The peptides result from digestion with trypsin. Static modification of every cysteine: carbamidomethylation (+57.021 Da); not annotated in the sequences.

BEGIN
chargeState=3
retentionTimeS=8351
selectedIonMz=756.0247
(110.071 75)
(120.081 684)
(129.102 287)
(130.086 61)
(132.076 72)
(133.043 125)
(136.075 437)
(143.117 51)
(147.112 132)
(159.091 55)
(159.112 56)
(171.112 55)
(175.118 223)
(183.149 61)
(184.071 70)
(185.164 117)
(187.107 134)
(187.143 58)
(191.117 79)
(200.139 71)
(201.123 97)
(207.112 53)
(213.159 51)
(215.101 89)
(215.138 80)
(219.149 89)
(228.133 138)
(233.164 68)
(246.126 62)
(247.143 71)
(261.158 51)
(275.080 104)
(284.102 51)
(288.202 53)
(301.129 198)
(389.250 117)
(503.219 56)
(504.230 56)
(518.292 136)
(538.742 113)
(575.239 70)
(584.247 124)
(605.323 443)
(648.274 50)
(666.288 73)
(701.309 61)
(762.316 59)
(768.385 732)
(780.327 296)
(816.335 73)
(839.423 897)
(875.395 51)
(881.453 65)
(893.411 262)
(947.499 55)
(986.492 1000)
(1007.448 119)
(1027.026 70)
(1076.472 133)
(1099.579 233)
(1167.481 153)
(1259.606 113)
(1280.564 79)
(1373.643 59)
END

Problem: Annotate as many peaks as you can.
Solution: 175.118: y1+, 288.202: y2+, 389.250: y3+, 518.292: y4+, 605.323: y5+, 768.385: y6+, 839.423: y7+, 986.492: y8+, 1099.579: y9+, 1259.606: y10+, 1373.643: y11+, 301.129: b2+, 503.219: b4+, 666.288: b5+, 780.327: b6+, 893.411: b7+, 1007.448: b8+, 504.230: b8++, 1167.481: b9+, 584.247: b9++, 1280.564: b10+, 648.274: b5-H2O+, 762.316: b6-H2O+, 875.395: b7-H2O+, 575.239: b9-H2O++, 187.143: internal TL-CO, 200.139: internal NI-CO, 215.138: internal TL, 228.133: internal NI, 233.164: internal LF-CO, 261.158: internal LF, 275.080: internal NC, 110.071: immonium H, 120.081: immonium F, 133.043: immonium C(cam), 136.075: immonium Y

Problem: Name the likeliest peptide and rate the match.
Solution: YHTTYNINCLFAYSETLR - high